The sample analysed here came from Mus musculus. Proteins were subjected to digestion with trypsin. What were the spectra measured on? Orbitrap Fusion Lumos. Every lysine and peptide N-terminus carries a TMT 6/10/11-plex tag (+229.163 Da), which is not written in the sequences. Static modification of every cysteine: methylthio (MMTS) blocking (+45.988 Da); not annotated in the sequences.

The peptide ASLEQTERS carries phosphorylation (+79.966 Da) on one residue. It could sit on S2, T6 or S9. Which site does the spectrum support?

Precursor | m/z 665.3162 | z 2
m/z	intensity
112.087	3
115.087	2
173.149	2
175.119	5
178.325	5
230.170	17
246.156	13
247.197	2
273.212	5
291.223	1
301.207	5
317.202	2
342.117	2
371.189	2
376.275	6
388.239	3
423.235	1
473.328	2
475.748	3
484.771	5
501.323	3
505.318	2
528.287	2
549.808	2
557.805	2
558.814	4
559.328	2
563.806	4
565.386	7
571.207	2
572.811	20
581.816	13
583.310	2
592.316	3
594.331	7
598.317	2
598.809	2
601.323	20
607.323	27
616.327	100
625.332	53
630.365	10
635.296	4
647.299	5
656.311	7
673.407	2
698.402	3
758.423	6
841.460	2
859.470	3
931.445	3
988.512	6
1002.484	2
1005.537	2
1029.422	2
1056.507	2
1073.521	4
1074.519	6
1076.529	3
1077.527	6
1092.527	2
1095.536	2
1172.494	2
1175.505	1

The answer is S9, corresponding to ASLEQTERS[+79.9663]. S9 fits b8++ at 572.811, b6 at 859.470 and b7 at 988.512; the alternative, T6, fails to. The evidence from b8++ at 572.811, b4 at 630.365 and b5 at 758.423 fits S9 and not S2.

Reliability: high, 98%
Fragment annotation: y2 = 342.117, y8 = 1029.422, b1 = 301.207, b2 = 388.239, b3 = 501.323, b4 = 630.365, b5 = 758.423, b6 = 859.470, b7 = 988.512, b8++ = 572.811, y8-H3PO4 = 931.445, b6-H2O = 841.460, b8-H2O++ = 563.806, a1 = 273.212, a3 = 473.328, prec-H3PO4++ = 616.327, prec-H2O++ = 656.311, internal LEQ = 371.189, imm(R-NH3) = 112.087, cleaved tag = 230.170